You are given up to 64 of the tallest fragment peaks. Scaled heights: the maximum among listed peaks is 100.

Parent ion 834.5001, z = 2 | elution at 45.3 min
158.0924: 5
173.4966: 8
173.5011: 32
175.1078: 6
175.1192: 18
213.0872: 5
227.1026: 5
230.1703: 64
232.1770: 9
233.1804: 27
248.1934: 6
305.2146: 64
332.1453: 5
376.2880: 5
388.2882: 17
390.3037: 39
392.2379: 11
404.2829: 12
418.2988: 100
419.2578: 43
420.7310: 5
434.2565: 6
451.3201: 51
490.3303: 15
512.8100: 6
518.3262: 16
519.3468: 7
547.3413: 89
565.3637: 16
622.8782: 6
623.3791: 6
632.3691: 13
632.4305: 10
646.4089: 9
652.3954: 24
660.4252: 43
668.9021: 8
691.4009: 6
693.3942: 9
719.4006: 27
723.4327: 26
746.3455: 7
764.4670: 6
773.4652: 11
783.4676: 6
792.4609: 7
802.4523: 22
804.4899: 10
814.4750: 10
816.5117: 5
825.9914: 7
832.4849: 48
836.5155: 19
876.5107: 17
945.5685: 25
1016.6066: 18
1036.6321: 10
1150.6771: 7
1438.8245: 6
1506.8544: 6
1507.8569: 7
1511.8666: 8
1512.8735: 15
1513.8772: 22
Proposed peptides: {"[TMTpro]-NVNSIIASNK[TMTpro]": 0.99}
Calculated mass: 1666.9863 Da
Bonds covered: 9 of 9
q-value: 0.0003
Taxon: Rattus norvegicus
Observed mass: 1666.986 Da
Order taken from the database: none
Labelled peaks: 305.2146 [tag ion]; 419.2578 [b1]; 451.3201 [y1]; 490.3303 [a2]; 518.3262 [b2]; 565.3637 [y2]; 632.3691 [b3]; 652.3954 [y3]; 719.4006 [b4]; 723.4327 [y4]; 804.4899 [a5]; 814.4750 [b5-H2O]; 825.9914 [precursor-NH3 2+]; 832.4849 [b5]; 836.5155 [y5]; 945.5685 [b6]; 1016.6066 [b7]; 1036.6321 [y7]; 1150.6771 [y8]

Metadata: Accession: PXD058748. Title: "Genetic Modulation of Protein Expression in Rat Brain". The sample material stems from Rattus norvegicus. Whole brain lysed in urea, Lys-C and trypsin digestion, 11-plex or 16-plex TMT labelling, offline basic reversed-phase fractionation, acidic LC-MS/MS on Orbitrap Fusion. Recorded for this sample: material: whole brain. Digestion enzyme: trypsin. Instrument used: Orbitrap Fusion. Fragmentation used: HCD.